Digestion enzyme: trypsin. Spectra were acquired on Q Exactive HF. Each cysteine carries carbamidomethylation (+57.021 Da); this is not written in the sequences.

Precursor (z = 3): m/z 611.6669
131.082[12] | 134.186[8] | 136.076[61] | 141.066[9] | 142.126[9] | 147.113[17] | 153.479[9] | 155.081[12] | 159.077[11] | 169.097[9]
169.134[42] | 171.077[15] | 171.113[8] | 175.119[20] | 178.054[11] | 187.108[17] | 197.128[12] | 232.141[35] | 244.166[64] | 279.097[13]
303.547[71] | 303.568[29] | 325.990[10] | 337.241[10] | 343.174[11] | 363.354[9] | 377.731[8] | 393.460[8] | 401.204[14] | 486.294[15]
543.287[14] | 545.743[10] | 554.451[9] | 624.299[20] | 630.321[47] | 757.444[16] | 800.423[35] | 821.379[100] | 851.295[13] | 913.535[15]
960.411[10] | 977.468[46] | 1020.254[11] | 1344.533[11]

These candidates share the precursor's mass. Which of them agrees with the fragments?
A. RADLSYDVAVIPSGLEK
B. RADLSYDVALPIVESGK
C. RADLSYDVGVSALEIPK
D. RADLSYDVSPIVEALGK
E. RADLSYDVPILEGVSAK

The answer is RADLSYDVGVSALEIPK, option C. Number of matched b and y ions: 5 for A, 5 for B, 9 for C, 5 for D and 5 for E.

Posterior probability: 99%
Matched peaks:
ion	m/z
imm Y	136.076
y1	147.113
y2	244.166
b3	343.174
int SALE	401.204
y4	486.294
b5	543.287
y7	757.444
b7	821.379
y9	913.535
b9	977.468